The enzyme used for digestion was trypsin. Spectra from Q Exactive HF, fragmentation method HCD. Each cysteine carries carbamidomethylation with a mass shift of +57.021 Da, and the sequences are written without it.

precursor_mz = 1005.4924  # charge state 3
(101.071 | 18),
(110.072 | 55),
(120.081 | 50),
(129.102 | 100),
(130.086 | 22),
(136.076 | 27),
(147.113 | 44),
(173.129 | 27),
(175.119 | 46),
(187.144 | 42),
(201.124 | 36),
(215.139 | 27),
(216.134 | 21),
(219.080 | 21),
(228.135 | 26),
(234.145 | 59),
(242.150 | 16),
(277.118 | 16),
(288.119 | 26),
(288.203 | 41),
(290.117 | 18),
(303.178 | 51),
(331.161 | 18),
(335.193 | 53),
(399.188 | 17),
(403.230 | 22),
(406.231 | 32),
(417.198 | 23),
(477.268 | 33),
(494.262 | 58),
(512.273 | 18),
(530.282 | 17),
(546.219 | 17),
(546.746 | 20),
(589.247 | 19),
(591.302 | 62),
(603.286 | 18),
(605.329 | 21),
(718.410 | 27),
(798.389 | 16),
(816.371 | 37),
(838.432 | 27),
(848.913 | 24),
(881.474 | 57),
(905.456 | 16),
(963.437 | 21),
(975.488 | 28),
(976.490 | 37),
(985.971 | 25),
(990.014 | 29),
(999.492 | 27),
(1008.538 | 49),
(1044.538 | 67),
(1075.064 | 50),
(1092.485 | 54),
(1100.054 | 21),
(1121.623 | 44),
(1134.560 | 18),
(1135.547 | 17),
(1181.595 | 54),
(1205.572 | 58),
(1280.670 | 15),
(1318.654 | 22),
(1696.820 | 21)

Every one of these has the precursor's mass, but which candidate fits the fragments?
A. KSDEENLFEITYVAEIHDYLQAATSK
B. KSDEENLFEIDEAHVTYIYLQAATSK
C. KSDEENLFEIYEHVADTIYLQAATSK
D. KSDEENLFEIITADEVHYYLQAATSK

Pick D, KSDEENLFEIITADEVHYYLQAATSK. Tally of matched b and y ions: 19 for A, 19 for B, 19 for C and 28 for D.

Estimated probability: 0.99
Labelled peaks:
101.07 → imm. Q
110.07 → imm. H
120.08 → imm. F
129.10 → y1-H2O
130.09 → y1-NH3
136.08 → imm. Y
147.11 → y1
187.14 → int(IT-CO)
215.14 → int(IT)
216.13 → b2
228.14 → int(NL)
234.15 → y2
242.15 → int(LQ)
277.12 → int(FE)
288.12 → int(TAD)
331.16 → b3
335.19 → y3
406.23 → y4
477.27 → y5
546.75 → b9^2+
589.25 → b5
591.30 → y10^2+
603.29 → b10^2+
605.33 → y6
718.41 → y7
798.39 → y14^2+
816.37 → b7
848.91 → y15^2+
881.47 → y8
905.46 → y16^2+
963.44 → b8
985.97 → b17^2+
999.49 → p-H2O^3+
1044.54 → y9
1092.49 → b9
1100.05 → y19^2+
1181.60 → y10
1205.57 → b10
1280.67 → y11
1318.65 → b11
1696.82 → y15